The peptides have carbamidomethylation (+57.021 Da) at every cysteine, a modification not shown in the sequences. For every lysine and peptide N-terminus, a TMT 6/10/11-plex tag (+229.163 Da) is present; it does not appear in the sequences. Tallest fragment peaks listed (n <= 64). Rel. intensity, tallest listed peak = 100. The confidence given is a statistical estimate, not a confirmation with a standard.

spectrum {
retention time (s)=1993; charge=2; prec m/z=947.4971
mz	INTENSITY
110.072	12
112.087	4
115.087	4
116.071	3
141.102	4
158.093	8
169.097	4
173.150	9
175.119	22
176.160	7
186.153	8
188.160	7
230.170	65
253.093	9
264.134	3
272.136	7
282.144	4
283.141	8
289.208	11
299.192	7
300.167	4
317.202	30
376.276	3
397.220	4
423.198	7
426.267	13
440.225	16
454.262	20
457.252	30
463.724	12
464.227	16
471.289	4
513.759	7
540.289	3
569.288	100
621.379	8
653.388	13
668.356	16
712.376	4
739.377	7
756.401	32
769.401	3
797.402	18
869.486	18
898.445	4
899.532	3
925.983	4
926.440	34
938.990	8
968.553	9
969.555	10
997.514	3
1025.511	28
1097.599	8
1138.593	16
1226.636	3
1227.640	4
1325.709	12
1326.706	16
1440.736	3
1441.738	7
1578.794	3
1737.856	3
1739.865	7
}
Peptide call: SHDVEEVLPTTPANR
Confidence in the match: 99%
Competing matches: nothing close
Calculated mass: 1892.9795 Da | Mass error: +0.1 ppm | Bond coverage: 10 of 14 | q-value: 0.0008 | Source protein: Alpha-sarcoglycan (Sgca, P82350) | Taxon: Mus musculus
Annotation: 110.07 Imm-H | 112.09 Imm-R-NH3 | 141.10 internal PA-CO | 158.09 y1-NH3+ | 169.10 internal PA | 175.12 y1+ | 230.17 tag ion | 253.09 internal HD | 272.14 y2-NH3+ | 283.14 internal PAN | 289.21 a1+ | 317.20 b1+ | 426.27 a2+ | 440.23 y4-NH3+ | 454.26 b2+ | 457.25 y4+ | 540.29 y5-H2O+ | 569.29 b3+ | 668.36 b4+ | 739.38 y7-NH3+ | 756.40 y7+ | 769.40 a5+ | 797.40 b5+ | 869.49 y8+ | 898.45 a6+ | 926.44 b6+ | 938.99 precursor-NH3++ | 968.55 y9+ | 969.56 y9+ 13C | 997.51 a7+ | 1025.51 b7+ | 1097.60 y10+ | 1138.59 b8+ | 1226.64 y11+ | 1227.64 y11+ 13C | 1325.71 y12+ | 1326.71 y12+ 13C | 1440.74 y13+

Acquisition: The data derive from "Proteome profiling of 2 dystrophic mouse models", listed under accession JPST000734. The sample under study is from Mus musculus. The sample was digested using trypsin. Spectra were recorded on Q Exactive using HCD fragmentation.